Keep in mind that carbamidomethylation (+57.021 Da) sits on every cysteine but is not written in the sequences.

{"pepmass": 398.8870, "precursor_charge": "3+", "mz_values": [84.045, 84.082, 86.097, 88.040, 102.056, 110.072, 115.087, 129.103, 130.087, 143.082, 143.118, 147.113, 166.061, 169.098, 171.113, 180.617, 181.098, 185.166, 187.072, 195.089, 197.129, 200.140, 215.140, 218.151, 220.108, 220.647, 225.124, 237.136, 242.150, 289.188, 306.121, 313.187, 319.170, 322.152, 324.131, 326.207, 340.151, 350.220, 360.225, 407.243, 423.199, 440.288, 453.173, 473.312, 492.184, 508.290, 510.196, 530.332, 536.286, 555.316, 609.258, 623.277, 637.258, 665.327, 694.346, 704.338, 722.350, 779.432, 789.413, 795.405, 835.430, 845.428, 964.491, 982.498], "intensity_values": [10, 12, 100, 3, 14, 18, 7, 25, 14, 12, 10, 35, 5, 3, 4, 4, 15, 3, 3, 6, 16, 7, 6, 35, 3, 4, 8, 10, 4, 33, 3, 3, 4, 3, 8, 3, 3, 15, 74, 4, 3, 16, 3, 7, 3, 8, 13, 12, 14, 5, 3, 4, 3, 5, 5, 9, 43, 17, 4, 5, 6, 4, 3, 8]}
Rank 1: LVHGEEGLAAAK (prob. 99%)
Precursor error: -1.1 ppm | Cleavages seen: 10 of 11 | From protein: Tyrosine--tRNA ligase (tyrS, A0AB37VG51) | Protein positions: 310-321 | Species: Enterobacter cloacae | Measured neutral mass: 1193.639 Da | Residues whose order the peaks leave open: L1-V2
Ion assignments:
86.097	imm L/I
360.225	y4
722.350	b7
218.151	y2
147.113	y1
289.188	y3
129.103	y1-H2O
110.072	imm H
350.220	b3
130.087	y1-NH3
102.056	imm E
536.286	b5
84.082	imm K-NH3
530.332	y6
143.082	int. AA
84.045	imm E-H2O
143.118	int. GL-CO
237.136	int. VH
704.338	b7-H2O
508.290	a5
982.498	y10
324.131	int. HGE
115.087	int. AA-CO
473.312	y5
200.140	y2-H2O
835.430	b8
195.089	int. HG
665.327	b6
171.113	int. GL
407.243	b4
180.617	y4++
242.150	int. GLA
423.199	int. VHGE
187.072	int. GE
964.491	y10-H2O
185.166	a2
306.121	int. HGE-H2O
313.187	int. GLAA
453.173	int. HGEE

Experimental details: Species: Enterobacter cloacae. Sample details: strain: ATCC 23355; material: cell lysate; extract: streptavidin enrichment of click-labelled proteins. The sample was digested using trypsin. Source instrument: Q Exactive Plus. Note that fragments of known charge are reported as if singly charged.